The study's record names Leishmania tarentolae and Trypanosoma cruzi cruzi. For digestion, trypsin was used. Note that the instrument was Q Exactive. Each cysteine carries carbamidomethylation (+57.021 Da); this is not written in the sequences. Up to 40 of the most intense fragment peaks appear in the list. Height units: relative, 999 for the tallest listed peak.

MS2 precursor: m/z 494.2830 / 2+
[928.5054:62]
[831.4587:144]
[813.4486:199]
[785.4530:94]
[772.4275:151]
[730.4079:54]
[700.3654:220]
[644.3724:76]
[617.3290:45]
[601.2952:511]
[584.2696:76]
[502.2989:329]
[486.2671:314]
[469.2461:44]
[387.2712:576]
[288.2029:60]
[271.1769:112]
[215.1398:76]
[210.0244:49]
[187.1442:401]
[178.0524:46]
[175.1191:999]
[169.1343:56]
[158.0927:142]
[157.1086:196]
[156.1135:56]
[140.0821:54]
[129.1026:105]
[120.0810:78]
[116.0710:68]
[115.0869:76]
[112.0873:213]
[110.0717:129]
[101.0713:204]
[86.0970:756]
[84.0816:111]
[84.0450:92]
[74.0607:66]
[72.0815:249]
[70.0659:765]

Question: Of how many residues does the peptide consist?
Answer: The peptide is 8 residues long.

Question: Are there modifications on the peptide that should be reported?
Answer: No modifications to list.

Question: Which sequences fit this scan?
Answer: {"RTLDDVLR": "99%"}

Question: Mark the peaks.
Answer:
y1	175.1191
immonium L/I	86.0970
y3	387.2712
b5	601.2952
int. TL-CO	187.1442
y4	502.2989
b4	486.2671
immonium V	72.0815
b6	700.3654
immonium R-NH3	112.0873
b7	813.4486
y1-H2O	157.1086
y7	831.4587
y1-NH3	158.0927
y2-NH3	271.1769
a7	785.4530
int. TL	215.1398
b5-NH3	584.2696
immonium T	74.0607
y2	288.2029
y6	730.4079
y5	617.3290
b4-NH3	469.2461